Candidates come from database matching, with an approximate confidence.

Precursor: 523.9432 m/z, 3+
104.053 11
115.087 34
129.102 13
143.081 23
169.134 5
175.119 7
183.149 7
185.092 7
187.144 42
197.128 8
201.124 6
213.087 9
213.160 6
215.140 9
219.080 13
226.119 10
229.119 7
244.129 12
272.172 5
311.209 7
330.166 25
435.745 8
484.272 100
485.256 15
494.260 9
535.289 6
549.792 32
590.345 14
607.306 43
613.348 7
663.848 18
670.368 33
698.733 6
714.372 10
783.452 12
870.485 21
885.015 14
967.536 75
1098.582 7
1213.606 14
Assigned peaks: 175.119 y1; 485.256 y3; 613.348 y4; 670.368 y5; 783.452 y6; 870.485 y7; 435.745 y7^2+; 967.536 y8; 484.272 y8^2+; 1098.582 y9; 549.792 y9^2+; 1213.606 y10; 607.306 y10^2+; 663.848 y11^2+; 714.372 y12^2+; 143.081 b2; 244.129 b3; 226.119 b3-H2O; 115.087 a2; 185.092 internal-PS; 187.144 internal-TL-CO; 197.128 internal-TL-H2O; 201.124 internal-SL; 215.140 internal-TL; 229.119 internal-LD; 330.166 internal-TLD; 104.053 Imm-M
Call: AATLDMPSLGKFYR
Confidence in the match: secure, 99%
Also possible: none
Mods: none
Monoisotopic mass: 1568.8021 Da
Mass error: +3.6 ppm
Cleavages seen: 11 of 13
Protein match: N-acylglucosamine 2-epimerase (Amuc_1947, B2UNP4)
Position in protein: 2-15
Neutral mass: 1568.808 Da
Residues whose order the peaks leave open: F12-Y13

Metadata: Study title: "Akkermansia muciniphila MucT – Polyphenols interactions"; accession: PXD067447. Species: Akkermansia muciniphila ATCC BAA-835. Sample conditions: strain: MucT (ATCC BAA-835); material: cells; medium: basal medium; treatment: vehicle control; time: 21 h. Proteins were digested with trypsin. Fragmentation by HCD; spectra measured on Orbitrap Exploris 480.